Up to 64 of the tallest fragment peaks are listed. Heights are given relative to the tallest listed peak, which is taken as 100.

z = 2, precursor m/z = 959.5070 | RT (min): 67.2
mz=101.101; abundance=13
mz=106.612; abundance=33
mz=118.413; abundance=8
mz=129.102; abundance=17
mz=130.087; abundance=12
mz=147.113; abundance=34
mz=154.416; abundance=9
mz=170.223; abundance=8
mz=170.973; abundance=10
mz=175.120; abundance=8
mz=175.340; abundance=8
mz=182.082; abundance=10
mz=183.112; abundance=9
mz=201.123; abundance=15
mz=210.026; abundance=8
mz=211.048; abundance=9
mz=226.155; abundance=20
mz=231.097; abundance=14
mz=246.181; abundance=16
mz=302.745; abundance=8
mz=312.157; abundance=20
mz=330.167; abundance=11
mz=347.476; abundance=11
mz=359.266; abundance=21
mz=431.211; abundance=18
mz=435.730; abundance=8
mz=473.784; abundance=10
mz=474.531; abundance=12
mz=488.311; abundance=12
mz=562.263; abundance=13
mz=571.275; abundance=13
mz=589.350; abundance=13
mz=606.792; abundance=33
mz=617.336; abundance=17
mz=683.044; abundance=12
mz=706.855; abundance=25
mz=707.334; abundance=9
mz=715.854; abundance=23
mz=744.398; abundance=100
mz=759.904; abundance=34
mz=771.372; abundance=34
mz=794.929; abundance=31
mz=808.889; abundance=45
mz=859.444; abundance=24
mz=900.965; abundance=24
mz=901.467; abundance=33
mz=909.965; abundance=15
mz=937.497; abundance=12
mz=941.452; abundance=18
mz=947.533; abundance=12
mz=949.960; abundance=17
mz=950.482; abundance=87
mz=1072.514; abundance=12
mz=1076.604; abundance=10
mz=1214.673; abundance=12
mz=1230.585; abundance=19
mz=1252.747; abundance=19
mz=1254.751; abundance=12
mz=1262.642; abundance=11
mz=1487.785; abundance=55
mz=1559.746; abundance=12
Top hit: VTETPKDAETSAVTELVK
Estimated confidence: near certain
PTMs: none; Molecular formula: C82H140N20O32; Theoretical neutral mass: 1916.9943 Da; Precursor mass error: +2.7 ppm; Backbone bonds with an ion: 14 of 17; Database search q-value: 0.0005; Source protein: CRAL-TRIO domain-containing protein (AXG93_725s1190, A0A176WE05); Residues the ladder does not order: P5-K6, D7-A8, S11-A12
Explained peaks:
mz=101.101; abundance=13; assignment=unassigned
mz=106.612; abundance=33; assignment=unassigned
mz=118.413; abundance=8; assignment=unassigned
mz=129.102; abundance=17; assignment=y1-H2O
mz=130.087; abundance=12; assignment=y1-NH3
mz=147.113; abundance=34; assignment=y1
mz=154.416; abundance=9; assignment=unassigned
mz=170.223; abundance=8; assignment=unassigned
mz=170.973; abundance=10; assignment=unassigned
mz=175.120; abundance=8; assignment=unassigned
mz=175.340; abundance=8; assignment=unassigned
mz=182.082; abundance=10; assignment=unassigned
mz=183.112; abundance=9; assignment=b2-H2O
mz=201.123; abundance=15; assignment=b2
mz=210.026; abundance=8; assignment=unassigned
mz=211.048; abundance=9; assignment=unassigned
mz=226.155; abundance=20; assignment=internal PK
mz=231.097; abundance=14; assignment=internal TE
mz=246.181; abundance=16; assignment=y2
mz=302.745; abundance=8; assignment=unassigned
mz=312.157; abundance=20; assignment=b3-H2O
mz=330.167; abundance=11; assignment=b3
mz=347.476; abundance=11; assignment=unassigned
mz=359.266; abundance=21; assignment=y3
mz=431.211; abundance=18; assignment=b4
mz=435.730; abundance=8; assignment=unassigned
mz=473.784; abundance=10; assignment=unassigned
mz=474.531; abundance=12; assignment=unassigned
mz=488.311; abundance=12; assignment=y4
mz=562.263; abundance=13; assignment=unassigned
mz=571.275; abundance=13; assignment=b11-H2O²⁺
mz=589.350; abundance=13; assignment=y5
mz=606.792; abundance=33; assignment=b12-H2O²⁺
mz=617.336; abundance=17; assignment=unassigned
mz=683.044; abundance=12; assignment=unassigned
mz=706.855; abundance=25; assignment=b14-H2O²⁺
mz=707.334; abundance=9; assignment=b14-NH3²⁺
mz=715.854; abundance=23; assignment=b14²⁺
mz=744.398; abundance=100; assignment=y14²⁺
mz=759.904; abundance=34; assignment=unassigned
mz=771.372; abundance=34; assignment=b15-H2O²⁺
mz=794.929; abundance=31; assignment=y15²⁺
mz=808.889; abundance=45; assignment=unassigned
mz=859.444; abundance=24; assignment=y16²⁺
mz=900.965; abundance=24; assignment=y17-H2O²⁺
mz=901.467; abundance=33; assignment=y17-NH3²⁺
mz=909.965; abundance=15; assignment=y17²⁺
mz=937.497; abundance=12; assignment=unassigned
mz=941.452; abundance=18; assignment=unassigned
mz=947.533; abundance=12; assignment=y9
mz=949.960; abundance=17; assignment=unassigned
mz=950.482; abundance=87; assignment=prec-H2O²⁺
mz=1072.514; abundance=12; assignment=b10
mz=1076.604; abundance=10; assignment=y10
mz=1214.673; abundance=12; assignment=unassigned
mz=1230.585; abundance=19; assignment=b12
mz=1252.747; abundance=19; assignment=unassigned
mz=1254.751; abundance=12; assignment=unassigned
mz=1262.642; abundance=11; assignment=y12
mz=1487.785; abundance=55; assignment=y14
mz=1559.746; abundance=12; assignment=b15

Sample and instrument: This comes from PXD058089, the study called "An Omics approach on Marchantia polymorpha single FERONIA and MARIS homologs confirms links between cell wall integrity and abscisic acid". In terms of species, the sample is from Marchantia polymorpha. Experimental condition: run type: fraction series; material: thallus with rhizoids; pooled conditions: Tak-1, Tak-2, Mpfer-1, Mpmri-1; extract: strong cation exchange fractionation; fraction: SCX fraction 5. Peptides were generated by digestion with trypsin. Mass spectrometer Q Exactive Plus, fragmentation HCD.